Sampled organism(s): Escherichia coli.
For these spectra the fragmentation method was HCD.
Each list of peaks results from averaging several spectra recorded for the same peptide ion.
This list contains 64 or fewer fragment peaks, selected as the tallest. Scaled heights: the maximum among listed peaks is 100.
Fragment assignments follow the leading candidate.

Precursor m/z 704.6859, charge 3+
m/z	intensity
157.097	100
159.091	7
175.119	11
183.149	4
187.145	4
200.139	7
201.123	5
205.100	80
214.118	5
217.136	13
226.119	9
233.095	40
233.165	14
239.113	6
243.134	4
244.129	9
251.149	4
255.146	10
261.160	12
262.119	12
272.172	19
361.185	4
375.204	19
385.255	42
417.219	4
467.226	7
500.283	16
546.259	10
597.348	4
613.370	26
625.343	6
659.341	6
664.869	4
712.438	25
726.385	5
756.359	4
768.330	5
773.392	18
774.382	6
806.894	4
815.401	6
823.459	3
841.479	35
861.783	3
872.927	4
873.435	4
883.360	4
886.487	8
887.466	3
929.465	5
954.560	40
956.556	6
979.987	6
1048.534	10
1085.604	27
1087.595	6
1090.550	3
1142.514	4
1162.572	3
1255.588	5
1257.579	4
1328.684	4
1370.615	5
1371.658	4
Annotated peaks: y1 (175.119); y2 (272.172); y3 (385.255); y4 (500.283); y5 (613.370); y6 (712.438); y7 (841.479); y8 (954.560); b2 (239.113); b4 (467.226); b6 (768.330); b7 (883.360); b13 2+ (806.894); y2-NH3 (255.146); y7-H2O (823.459); Imm-W (159.091)
Match: HTLDWDDKM[Oxidation]LEVLDIPR - 98%
PTMs: oxidation on M9
Matched intensity: 33%
Backbone bonds with an ion: 12 of 16
Protein: Glycerol kinase (glpK, P0A6F3)
Position in protein: 196-212
Organism: Escherichia coli
Order not shown by the fragments: H1-T2, L3-D4, W5-D6, K8-M9